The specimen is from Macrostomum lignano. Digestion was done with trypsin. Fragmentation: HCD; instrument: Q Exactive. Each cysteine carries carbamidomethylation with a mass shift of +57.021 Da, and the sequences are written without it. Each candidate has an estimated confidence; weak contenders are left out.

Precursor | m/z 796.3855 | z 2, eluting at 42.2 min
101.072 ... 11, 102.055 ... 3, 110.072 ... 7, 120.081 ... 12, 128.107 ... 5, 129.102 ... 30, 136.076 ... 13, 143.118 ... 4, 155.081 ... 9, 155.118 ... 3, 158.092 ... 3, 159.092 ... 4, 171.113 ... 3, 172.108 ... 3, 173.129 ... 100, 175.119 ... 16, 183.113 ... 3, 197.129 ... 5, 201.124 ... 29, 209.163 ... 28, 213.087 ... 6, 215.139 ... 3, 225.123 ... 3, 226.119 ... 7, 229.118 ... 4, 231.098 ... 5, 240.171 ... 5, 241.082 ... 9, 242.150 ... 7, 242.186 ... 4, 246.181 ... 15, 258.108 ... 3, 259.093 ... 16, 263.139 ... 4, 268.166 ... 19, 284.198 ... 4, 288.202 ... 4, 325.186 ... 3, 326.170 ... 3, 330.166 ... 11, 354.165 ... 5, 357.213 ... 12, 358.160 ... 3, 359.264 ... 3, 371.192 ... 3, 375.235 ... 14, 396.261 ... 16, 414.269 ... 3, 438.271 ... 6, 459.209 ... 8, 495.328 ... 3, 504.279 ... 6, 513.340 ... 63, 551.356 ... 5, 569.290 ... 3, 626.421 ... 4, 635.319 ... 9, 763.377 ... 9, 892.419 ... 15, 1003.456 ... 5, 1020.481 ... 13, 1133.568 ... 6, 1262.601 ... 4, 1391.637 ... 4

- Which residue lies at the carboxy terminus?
  It is arginine (R).

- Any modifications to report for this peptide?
  None to report.

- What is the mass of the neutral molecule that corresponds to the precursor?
  A neutral mass of 1590.756 Da follows from (m/z − 1.00728) × 2.

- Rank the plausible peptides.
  {"TVEELQEQMESLR": 0.99}

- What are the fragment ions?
  a2: 173.129
b2: 201.124
y1: 175.119
y7: 892.419
y3: 375.235
y8: 1020.481
b3: 330.166
imm. Q: 101.072
y6: 763.377
y5: 635.319
b4: 459.209
y9: 1133.568
y4: 504.279
y8-NH3: 1003.456
y10: 1262.601
y11: 1391.637
y2: 288.202
imm. E: 102.055
b2-H2O: 183.113
y1-NH3: 158.092
int. VEE: 358.160
int. ELQ: 371.192

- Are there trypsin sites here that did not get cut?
  No missed cleavages.

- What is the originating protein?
  Paramyosin (A0A1I8I3Y4), residues 1828 to 1840 (shared; other genes: 3).